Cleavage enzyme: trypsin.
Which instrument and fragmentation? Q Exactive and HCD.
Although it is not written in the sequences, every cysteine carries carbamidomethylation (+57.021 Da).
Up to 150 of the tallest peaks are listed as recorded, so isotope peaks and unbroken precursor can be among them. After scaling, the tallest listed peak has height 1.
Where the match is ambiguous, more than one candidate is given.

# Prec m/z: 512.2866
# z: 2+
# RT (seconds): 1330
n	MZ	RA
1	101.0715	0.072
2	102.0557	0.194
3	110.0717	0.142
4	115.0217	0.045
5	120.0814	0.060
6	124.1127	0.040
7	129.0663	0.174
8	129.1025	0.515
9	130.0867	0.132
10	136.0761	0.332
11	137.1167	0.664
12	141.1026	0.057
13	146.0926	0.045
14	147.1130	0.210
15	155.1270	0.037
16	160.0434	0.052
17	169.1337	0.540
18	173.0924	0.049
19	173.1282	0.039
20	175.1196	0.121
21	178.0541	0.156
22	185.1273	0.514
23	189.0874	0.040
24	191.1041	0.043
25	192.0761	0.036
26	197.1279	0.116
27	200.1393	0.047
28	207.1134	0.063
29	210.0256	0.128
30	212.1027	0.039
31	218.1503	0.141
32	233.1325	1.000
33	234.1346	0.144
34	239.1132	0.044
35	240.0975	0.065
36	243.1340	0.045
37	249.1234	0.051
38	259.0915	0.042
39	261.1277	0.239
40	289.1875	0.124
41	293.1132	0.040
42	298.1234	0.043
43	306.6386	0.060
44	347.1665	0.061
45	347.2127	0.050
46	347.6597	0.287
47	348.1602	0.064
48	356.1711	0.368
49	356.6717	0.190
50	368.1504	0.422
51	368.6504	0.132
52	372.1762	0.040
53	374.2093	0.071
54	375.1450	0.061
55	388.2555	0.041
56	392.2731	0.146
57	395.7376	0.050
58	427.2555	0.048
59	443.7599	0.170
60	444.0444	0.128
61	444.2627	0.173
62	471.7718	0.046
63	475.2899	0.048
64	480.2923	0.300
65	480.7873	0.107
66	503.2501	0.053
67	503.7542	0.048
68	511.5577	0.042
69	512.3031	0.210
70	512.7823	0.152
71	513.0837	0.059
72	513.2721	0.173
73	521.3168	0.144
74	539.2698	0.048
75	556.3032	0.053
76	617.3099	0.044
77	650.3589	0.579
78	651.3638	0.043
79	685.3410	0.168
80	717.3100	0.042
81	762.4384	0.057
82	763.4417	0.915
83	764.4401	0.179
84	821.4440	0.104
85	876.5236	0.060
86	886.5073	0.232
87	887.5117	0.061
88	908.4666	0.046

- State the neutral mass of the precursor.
  By the relation M = (m/z − 1.00728) × 2, M is 1022.559 Da.

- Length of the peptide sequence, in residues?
  The peptide is 8 residues long.

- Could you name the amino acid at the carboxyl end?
  R, arginine.

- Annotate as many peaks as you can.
  imm E at 102.0557, y1 at 185.1273, b2-CH4SO at 197.1279, a2 at 233.1325, a2 isotope at 234.1346, b2 at 261.1277, internal IEE at 372.1762, b3 at 374.2093, y3 at 392.2731, b4 at 503.2501, y4 at 521.3168, y5 at 650.3589, y5 isotope at 651.3638, y6 at 763.4417, y6 isotope at 764.4401, b7-H2O at 821.4440, y7 at 876.5236

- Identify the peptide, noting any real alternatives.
  M[Oxidation]IIEEAK[Label:13C(6)15N(2)]R[Label:13C(6)15N(4)]
Confidence: 99%

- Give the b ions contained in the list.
  b2, b3 and b4.

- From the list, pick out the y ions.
  y1, y3, y4, y5, y6 and y7.